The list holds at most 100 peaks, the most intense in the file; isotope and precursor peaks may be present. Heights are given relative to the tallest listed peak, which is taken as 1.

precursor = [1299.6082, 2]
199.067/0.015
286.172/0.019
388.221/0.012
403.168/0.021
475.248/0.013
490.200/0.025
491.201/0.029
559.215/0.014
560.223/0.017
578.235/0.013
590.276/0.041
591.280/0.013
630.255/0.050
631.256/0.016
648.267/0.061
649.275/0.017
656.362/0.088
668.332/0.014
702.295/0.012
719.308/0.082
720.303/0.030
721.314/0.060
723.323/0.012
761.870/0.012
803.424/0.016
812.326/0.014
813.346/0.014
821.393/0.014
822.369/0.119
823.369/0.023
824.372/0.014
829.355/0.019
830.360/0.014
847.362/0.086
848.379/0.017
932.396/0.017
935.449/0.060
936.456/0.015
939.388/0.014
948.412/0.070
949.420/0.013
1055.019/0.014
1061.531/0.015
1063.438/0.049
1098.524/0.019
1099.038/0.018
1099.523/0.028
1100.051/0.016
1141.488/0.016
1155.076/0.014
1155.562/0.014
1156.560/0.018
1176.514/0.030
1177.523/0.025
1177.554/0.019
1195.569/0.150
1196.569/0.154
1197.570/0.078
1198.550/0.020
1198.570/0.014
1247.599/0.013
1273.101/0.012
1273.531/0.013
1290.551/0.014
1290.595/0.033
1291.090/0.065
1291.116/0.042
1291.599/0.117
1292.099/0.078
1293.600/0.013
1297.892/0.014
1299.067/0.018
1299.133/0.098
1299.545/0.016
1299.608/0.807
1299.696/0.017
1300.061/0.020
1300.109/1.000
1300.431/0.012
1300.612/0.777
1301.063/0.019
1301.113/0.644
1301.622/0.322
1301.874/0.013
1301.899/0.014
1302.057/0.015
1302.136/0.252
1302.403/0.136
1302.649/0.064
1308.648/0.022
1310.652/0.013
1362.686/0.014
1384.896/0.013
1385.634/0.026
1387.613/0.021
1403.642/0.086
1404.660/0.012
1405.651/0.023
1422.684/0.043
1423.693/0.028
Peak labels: y4 388.22, b3 403.17, b4 490.20, b5-H2O 559.22, b6-H2O 630.26, b6-H2O iso1 631.26, b6 648.27, b6 iso1 649.28, b7 719.31, y7 721.31, y8 822.37, y8 iso1 823.37, y8 iso2 824.37, b8-H2O 829.36, b8-H2O iso1 830.36, b8 847.36, y9 935.45, y9 iso1 936.46, b9 948.41, b9 iso1 949.42, y20++ 1055.02, b10 1063.44, y10 1098.52, y22++ 1155.08, b11 1176.51, b11 iso1 1177.52, y11-H2O 1177.55, y11 1195.57, y11 iso1 1196.57, y11 iso2 1197.57, y11 iso3 1198.57, b12-NH3 1273.53, b12 1290.55, precursor-H2O++ 1290.60, precursor-NH3++ 1291.09, y12-NH3 1291.60, precursor++ 1299.61, precursor++ iso1 1300.11, precursor++ iso2 1300.61, precursor++ iso3 1301.11, y12 1308.65, b13-H2O 1385.63, b13 1403.64, y13-NH3 1405.65, y13 1422.68, y13 iso1 1423.69
First choice: C(+57.02)ELSSAAQTDINLPYLTM(+15.99)DASGPK [0.95]
Modified residues: carbamidomethylation on C1 and oxidation on M18 | Theoretical neutral mass: 2597.1989 Da | Intensity explained: 73% | Cleavages seen: 16 of 23 | Neutral mass: 2597.202 Da | Residues the ladder does not order: C1-E2, S5-A6, M18-A20, S21-K24

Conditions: The origin of the sample is Adineta vaga. Soluble protein extraction by Dounce lysis, dialysis, FASP tryptic digestion, nanoUHPLC (C18 25 cm) on timsTOF Pro (Bruker) nanoLC-MS/MS. Experimental condition: material: whole animal soluble protein extract. The enzyme used for digestion was trypsin. The peptides were measured on timsTOF Pro.